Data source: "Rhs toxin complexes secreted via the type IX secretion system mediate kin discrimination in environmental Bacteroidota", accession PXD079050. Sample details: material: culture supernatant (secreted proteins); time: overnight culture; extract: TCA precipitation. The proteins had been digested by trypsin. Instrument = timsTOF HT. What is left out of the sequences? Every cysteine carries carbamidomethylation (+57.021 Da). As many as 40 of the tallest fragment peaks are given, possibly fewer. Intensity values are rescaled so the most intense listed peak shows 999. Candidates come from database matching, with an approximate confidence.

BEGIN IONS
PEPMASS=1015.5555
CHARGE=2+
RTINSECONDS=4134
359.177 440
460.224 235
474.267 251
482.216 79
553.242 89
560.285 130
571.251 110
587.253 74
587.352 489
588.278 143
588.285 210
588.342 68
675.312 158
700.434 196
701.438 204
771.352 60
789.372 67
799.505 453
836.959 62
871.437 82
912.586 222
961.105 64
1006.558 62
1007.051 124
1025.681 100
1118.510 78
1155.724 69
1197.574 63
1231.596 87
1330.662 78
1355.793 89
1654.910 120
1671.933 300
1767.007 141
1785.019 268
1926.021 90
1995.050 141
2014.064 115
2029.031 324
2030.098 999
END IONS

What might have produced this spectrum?
NMITGASNSELIVILIDAR (99%)

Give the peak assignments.
474.267 -> y4, 587.352 -> y5, 700.434 -> y6, 799.505 -> y7, 912.586 -> y8, 1025.681 -> y9, 1355.793 -> y12, 1671.933 -> y16, 1785.019 -> y17, 359.177 -> b3, 460.224 -> b4, 588.278 -> b6, 675.312 -> b7, 789.372 -> b8, 1118.510 -> b11, 1231.596 -> b12, 1330.662 -> b13, 1654.910 -> y16-17, 1767.007 -> y17-18, 571.251 -> b6-17, 771.352 -> b8-18, 560.285 -> a6, 1006.558 -> parent-18^2, 1007.051 -> parent-17^2, 2030.098 -> parent